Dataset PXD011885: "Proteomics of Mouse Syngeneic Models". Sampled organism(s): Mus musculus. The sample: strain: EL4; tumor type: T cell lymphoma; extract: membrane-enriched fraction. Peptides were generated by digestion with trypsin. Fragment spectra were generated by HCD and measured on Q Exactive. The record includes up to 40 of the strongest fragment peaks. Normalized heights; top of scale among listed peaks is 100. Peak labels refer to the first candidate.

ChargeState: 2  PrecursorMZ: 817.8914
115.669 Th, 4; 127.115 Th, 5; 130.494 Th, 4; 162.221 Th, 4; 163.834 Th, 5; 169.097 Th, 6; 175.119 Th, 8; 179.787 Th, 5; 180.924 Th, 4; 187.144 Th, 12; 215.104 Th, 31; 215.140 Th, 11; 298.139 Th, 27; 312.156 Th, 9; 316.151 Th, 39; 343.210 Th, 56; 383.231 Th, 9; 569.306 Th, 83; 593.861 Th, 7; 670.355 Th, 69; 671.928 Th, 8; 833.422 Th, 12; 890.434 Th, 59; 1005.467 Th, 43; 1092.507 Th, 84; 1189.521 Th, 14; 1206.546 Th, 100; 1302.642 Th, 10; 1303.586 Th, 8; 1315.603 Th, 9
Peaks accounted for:
- 175.119: y1 +R
- 343.210: y3 +PA
- 569.306: y5 +PE
- 670.355: y6 +T
- 833.422: y7 +Y
- 890.434: y8 +G
- 1005.467: y9 +D
- 1092.507: y10 +S
- 1206.546: y11 +N
- 215.104: b2 +VD
- 316.151: b3 +T
- 1189.521: y11-NH3
- 298.139: b3-H2O
- 169.097: internal-PA
- 187.144: internal-TL-CO
- 215.140: internal-TL
Sequence: VDTLNSDGYTPEPAR, 99%
Theoretical neutral mass: 1633.7584 Da; Mass error: +6.0 ppm; Explained intensity: 88%; Bond coverage: 11 of 14; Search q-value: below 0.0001; Protein's organism: Mus musculus; Measured neutral mass: 1633.768 Da